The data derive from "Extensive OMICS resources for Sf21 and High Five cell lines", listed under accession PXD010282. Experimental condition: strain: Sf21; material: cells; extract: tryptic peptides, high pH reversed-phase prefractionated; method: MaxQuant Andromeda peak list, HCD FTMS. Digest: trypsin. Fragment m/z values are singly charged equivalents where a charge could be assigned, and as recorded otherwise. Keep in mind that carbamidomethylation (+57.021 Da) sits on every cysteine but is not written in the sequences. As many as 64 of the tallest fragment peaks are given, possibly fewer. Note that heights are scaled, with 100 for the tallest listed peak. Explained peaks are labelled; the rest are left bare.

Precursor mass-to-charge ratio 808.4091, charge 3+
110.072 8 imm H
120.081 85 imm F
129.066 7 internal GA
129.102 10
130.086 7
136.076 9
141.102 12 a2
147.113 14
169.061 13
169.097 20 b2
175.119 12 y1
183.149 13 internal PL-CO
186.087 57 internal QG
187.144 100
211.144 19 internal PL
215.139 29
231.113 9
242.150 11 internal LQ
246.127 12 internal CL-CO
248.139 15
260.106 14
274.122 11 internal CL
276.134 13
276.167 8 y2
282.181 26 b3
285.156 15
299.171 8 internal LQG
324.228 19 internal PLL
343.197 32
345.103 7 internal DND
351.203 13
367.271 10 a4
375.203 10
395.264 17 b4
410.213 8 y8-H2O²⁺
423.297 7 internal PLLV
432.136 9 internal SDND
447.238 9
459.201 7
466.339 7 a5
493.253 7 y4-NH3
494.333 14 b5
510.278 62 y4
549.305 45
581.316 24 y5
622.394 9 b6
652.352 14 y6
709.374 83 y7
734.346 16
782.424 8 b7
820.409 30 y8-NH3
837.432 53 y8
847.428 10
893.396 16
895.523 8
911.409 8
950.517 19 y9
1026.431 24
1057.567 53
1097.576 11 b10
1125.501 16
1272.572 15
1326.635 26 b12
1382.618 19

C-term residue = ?
Arginine (R)

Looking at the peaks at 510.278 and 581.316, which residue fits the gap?
Difference 71.038, in line with alanine (A) (residue mass 71.037).

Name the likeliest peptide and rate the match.
1. APLLVQCLSDNDFLQGAAPHTR | 99%

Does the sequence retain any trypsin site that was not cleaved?
Count: 0.

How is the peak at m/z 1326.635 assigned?
The ion at m/z 1326.635 is b12, corresponding to the first 12 residues (APLLVQCLSDND), charge 1+.